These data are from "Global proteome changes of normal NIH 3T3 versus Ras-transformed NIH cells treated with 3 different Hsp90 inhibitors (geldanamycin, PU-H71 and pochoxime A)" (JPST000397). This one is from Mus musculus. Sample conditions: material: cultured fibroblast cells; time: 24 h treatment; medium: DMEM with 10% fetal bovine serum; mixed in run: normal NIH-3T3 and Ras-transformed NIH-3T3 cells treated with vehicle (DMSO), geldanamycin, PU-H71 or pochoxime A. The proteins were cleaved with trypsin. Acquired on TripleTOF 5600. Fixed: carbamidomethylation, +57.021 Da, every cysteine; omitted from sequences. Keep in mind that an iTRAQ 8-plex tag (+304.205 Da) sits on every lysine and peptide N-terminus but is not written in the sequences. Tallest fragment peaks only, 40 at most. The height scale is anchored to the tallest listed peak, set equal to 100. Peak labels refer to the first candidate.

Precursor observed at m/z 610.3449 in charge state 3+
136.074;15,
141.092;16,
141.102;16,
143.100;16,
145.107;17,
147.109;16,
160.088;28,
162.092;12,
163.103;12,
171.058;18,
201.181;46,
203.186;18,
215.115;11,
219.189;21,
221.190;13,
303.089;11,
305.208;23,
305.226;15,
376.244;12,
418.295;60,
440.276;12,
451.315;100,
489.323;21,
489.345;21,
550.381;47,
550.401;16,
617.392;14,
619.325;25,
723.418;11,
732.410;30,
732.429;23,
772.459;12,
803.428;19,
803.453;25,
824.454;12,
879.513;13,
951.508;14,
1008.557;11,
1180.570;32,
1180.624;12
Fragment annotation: 451.315 -> y1 +K; 550.381 -> y2 +V; 879.513 -> y5 +DDV; 418.295 -> b1 +I; 489.323 -> b2 +A; 617.392 -> b3 +Q; 732.410 -> b4 +D; 803.453 -> b5 +A; 1180.570 -> b8 +FDD; 1008.557 -> y6-H2O; 305.208 -> whole tag
ID: IAQDAFDDVVK
Confidence in the match: 99%
PTMs: only the fixed ones
Calculated monoisotopic mass: 1828.0192 Da
Explained intensity: 43%
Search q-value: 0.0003
Source protein: Formin-like protein 2 (Fmnl2, A2APV2)
Location: 945-955
Observed mass: 1828.013 Da